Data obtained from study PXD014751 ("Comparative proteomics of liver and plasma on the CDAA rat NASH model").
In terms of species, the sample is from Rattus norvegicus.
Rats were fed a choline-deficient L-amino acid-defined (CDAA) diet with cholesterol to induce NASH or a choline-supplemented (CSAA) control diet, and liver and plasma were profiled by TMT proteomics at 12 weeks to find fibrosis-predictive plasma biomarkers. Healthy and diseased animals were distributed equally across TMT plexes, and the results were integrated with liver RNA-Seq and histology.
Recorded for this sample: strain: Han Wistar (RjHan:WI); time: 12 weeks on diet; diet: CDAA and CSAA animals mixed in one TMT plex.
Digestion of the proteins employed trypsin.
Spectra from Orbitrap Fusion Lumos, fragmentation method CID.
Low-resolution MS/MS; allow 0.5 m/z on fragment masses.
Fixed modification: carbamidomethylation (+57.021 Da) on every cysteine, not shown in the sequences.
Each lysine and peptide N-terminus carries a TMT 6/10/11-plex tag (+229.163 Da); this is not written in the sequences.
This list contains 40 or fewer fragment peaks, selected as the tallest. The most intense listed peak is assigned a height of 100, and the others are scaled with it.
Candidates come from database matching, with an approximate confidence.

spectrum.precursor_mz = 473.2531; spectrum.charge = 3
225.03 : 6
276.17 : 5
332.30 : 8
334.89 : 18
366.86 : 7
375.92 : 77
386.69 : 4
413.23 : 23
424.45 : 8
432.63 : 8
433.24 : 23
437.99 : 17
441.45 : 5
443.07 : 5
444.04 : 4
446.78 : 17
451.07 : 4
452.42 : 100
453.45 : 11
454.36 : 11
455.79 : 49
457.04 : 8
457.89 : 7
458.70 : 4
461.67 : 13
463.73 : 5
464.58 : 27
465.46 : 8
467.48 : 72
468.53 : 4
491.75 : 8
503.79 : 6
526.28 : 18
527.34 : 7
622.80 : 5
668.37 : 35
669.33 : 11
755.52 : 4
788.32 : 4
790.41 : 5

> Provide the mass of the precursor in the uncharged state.
Multiplying (m/z − 1.00728) by 3 gives a neutral mass of 1416.737 Da.

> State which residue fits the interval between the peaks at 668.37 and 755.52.
Gap: 87.15 | Match: serine (S) | Residue mass: 87.03

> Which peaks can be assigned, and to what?
276.17 y2, 332.30 y5++, 334.89 b4++, 375.92 y6++, 413.23 y3, 424.45 y7-H2O++, 433.24 y7++, 437.99 b6-H2O++, 446.78 b6++, 467.48 parent-H2O+++, 526.28 y4, 527.34 y4 13C, 668.37 b4, 669.33 b4 13C, 755.52 b5

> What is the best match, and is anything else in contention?
#1 SHVDSHLHTR 99%

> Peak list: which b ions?
b4, b5 and b6.

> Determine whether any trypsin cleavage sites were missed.
There are none.

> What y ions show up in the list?
y2, y3, y4, y5, y6 and y7.